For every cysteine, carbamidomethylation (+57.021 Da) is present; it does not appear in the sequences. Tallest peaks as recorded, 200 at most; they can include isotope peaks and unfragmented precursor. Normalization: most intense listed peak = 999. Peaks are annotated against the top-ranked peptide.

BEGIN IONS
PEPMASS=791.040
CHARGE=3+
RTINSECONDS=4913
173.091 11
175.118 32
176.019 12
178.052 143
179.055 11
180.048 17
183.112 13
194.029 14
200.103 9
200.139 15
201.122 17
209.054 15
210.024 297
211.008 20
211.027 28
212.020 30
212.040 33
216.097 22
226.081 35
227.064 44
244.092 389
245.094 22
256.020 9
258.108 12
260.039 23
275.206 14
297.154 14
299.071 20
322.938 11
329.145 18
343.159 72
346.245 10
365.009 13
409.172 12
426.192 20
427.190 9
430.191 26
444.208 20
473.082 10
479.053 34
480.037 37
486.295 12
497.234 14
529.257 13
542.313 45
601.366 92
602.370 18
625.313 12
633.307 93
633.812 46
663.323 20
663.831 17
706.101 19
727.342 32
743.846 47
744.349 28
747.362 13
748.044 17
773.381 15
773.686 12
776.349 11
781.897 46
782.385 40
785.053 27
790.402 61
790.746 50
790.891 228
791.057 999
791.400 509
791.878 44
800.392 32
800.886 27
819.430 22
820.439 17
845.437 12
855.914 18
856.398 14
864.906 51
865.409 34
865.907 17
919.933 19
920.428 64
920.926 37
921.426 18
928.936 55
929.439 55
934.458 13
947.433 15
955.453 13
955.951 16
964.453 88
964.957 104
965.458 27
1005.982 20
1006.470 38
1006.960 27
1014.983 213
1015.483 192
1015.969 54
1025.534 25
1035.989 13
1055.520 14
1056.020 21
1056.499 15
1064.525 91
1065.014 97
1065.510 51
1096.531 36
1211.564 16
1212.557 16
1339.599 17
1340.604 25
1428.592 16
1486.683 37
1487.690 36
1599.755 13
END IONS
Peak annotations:
275.206 → y2
346.245 → y3
601.366 → y6
845.437 → y8
1096.531 → y10
1211.564 → y11
1339.599 → y12
1486.683 → y13
743.846 → y13++
1599.755 → y14
800.392 → y14++
864.906 → y15++
928.936 → y16++
964.453 → y17++
1014.983 → y18++
1064.525 → y19++
244.092 → b2
343.159 → b3
444.208 → b4
855.914 → y15-H2O++
856.398 → y15-NH3++
919.933 → y16-H2O++
920.428 → y16-NH3++
955.453 → y17-H2O++
1005.982 → y18-H2O++
1006.470 → y18-NH3++
1055.520 → y19-H2O++
1056.020 → y19-NH3++
226.081 → b2-H2O
227.064 → b2-NH3
426.192 → b4-H2O
427.190 → b4-NH3
497.234 → b5-H2O
216.097 → a2
785.053 → prec-H2O+++
173.091 → int. TA
183.112 → int. VT-H2O
200.103 → int. AQ
200.139 → int. AK
201.122 → int. VT
258.108 → int. QE
329.145 → int. AQE
430.191 → int. TAQE
245.094 → b2 M+1
602.370 → y6 M+1
744.349 → y13++ M+1
865.409 → y15++ M+1
865.907 → y15++ M+2
920.926 → y16-NH3++ M+1
921.426 → y16-NH3++ M+2
929.439 → y16++ M+1
955.951 → y17-H2O++ M+1
964.957 → y17++ M+1
965.458 → y17++ M+2
1015.483 → y18++ M+1
1212.557 → y11 M+1
1340.604 → y12 M+1
1487.690 → y13 M+1
Candidate sequences: {"DQVTAQEIFQDNHEDGPTAKK": "strong"}
Elemental formula: C100H155N29O38 | Calculated monoisotopic mass: 2370.1088 Da | Bond coverage: 14 of 20 | Taxon: Homo sapiens | Measured neutral mass: 2370.098 Da | Order taken from the database: D1-Q2, N12-H13, E14-D15, G16-T18

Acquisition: Organisms in this study: Homo sapiens and Mus musculus. Protein digestion was performed with trypsin. Acquisition was done on Q Exactive.